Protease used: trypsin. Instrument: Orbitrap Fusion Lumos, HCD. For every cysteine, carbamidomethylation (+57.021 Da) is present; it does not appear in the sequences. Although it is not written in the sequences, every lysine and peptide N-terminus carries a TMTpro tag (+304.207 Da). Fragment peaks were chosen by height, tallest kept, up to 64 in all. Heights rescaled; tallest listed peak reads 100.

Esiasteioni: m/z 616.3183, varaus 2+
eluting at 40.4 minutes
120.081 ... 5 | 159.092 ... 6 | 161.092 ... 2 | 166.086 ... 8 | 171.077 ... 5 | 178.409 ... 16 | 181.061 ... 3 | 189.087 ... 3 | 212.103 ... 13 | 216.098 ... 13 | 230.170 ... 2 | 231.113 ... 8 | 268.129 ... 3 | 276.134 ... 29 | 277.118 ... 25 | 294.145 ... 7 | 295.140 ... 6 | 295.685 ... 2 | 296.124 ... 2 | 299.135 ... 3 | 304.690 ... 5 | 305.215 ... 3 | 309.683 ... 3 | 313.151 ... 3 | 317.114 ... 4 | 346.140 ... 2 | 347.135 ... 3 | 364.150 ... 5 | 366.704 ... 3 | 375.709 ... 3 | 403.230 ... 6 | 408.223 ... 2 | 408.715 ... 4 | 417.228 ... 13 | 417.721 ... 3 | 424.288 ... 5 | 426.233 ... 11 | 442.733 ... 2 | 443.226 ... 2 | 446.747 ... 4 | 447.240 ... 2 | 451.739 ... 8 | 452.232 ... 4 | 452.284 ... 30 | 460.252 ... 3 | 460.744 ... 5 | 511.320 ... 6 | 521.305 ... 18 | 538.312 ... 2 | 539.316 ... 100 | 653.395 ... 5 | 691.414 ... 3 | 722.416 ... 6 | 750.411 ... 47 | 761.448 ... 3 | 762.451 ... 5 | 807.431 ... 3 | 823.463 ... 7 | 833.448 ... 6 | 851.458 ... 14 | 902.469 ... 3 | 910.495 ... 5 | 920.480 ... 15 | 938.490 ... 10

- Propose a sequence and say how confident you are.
  - FSPNTSQF [near certain]

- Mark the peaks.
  [(120.081, "immonium F"), (161.092, "int(TS-CO)"), (166.086, "y1"), (171.077, "int(TS-H2O)"), (189.087, "int(TS)"), (212.103, "int(PN)"), (216.098, "int(NT)"), (276.134, "y2-H2O"), (277.118, "y2-NH3"), (294.145, "y2"), (295.140, "int(PNT-H2O)"), (299.135, "int(SPN)"), (305.215, "cleaved tag"), (313.151, "int(PNT)"), (364.150, "y3-NH3"), (424.288, "a1"), (452.284, "b1"), (511.320, "a2"), (521.305, "b2-H2O"), (539.316, "b2"), (722.416, "a4"), (750.411, "b4"), (823.463, "a5"), (833.448, "b5-H2O"), (851.458, "b5"), (910.495, "a6"), (920.480, "b6-H2O"), (938.490, "b6")]

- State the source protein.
  Mitotic checkpoint protein BUB3 (BUB3, O43684), residues 22 to 29.